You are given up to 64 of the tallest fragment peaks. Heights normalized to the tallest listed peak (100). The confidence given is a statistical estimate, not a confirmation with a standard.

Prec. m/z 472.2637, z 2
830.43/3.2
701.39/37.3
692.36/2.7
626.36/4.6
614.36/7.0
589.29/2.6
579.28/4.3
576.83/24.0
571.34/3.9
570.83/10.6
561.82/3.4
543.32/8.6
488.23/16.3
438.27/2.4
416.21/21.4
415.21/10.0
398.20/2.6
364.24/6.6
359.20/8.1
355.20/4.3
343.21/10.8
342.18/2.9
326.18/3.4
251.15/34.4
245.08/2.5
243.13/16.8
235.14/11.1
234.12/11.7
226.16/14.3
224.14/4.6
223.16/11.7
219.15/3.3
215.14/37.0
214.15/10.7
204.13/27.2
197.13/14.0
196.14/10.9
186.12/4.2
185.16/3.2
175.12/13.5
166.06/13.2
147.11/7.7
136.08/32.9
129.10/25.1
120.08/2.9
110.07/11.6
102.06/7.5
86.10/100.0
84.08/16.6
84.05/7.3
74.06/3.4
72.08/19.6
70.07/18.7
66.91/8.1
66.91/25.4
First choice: LESASLPAR (0.99)
Theoretical neutral mass: 942.5134 Da | Error: -0.6 ppm | Source protein: GTP pyrophosphokinase rsh (spoT, A0A0H3C9W6) | Residues: 244-252 | Organism: Caulobacter vibrioides | Residues the ladder does not order: P7-A8
Fragment assignments:
70.07,imm P
84.05,imm E-H2O
86.10,imm L/I
102.06,imm E
175.12,y1
215.14,a2
243.13,b2
326.18,y3-NH3
343.21,y3
488.23,b5
543.32,y5
614.36,y6
701.39,y7
830.43,y8

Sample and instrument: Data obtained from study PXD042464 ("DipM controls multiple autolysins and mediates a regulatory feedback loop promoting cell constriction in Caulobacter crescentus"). The sample under study is from Caulobacter vibrioides. Sample conditions: strain: NA1000 derivative; material: cells; extract: anti-FLAG co-immunoprecipitation after formaldehyde crosslinking. Peptides were generated by digestion with trypsin. Mass spectrometer Q Exactive Plus, fragmentation HCD.